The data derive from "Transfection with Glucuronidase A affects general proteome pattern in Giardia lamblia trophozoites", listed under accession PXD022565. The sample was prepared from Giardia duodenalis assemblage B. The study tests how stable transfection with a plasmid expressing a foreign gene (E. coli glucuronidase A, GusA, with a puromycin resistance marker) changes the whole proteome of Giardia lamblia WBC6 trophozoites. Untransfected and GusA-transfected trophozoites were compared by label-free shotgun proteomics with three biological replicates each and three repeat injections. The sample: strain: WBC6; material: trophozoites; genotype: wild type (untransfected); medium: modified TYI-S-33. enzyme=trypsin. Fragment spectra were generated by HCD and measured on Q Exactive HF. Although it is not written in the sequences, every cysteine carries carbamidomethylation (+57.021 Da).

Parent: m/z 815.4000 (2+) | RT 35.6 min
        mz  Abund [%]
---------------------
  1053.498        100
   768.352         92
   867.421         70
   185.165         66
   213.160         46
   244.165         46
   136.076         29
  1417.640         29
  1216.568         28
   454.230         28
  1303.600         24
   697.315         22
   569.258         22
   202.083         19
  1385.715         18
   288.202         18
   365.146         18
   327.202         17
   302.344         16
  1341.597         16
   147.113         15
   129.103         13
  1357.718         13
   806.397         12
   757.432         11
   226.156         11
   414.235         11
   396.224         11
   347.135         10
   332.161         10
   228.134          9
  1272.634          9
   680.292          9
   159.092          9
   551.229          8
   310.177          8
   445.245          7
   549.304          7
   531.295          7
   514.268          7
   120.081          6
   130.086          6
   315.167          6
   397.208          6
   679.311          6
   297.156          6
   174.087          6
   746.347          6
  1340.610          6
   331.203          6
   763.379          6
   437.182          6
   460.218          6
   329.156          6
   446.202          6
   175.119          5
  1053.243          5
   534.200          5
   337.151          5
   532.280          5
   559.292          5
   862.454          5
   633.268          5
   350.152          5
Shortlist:
1. VLNSYWVAQDGSYK (prob. 0.99)
Elemental formula: C75H108N18O23
Theoretical neutral mass: 1628.7835 Da
Mass error: +1.2 ppm
Intensity explained: 75%
Cleavages seen: 12 of 13
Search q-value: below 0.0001
Protein's organism: Giardia duodenalis
Order not fixed by the main ion series: V1-L2
Ion assignments: y1-18 = 129.103, y1-17 = 130.086, imm(Y) = 136.076, y1 = 147.113, imm(W) = 159.092, int. NS-28 = 174.087, a2 = 185.165, int. NS = 202.083, b2 = 213.160, int. LN = 228.134, int. LNS-18 = 297.156, y2 = 310.177, int. LNS = 315.167, b3 = 327.202, int. NSY-18 = 347.135, int. YW = 350.152, int. NSY = 365.146, b4-18 = 396.224, y3 = 397.208, b4 = 414.235, int. SYW = 437.182, y4 = 454.230, int. NSYW = 551.229, b5-18 = 559.292, y5 = 569.258, y6-18 = 679.311, y6-17 = 680.292, y6 = 697.315, b6-17 = 746.347, b6 = 763.379, y7 = 768.352, precursor-18^2+ = 806.397, b7 = 862.454, y8 = 867.421, y9 = 1053.498, y10 = 1216.568, y11 = 1303.600, y12 = 1417.640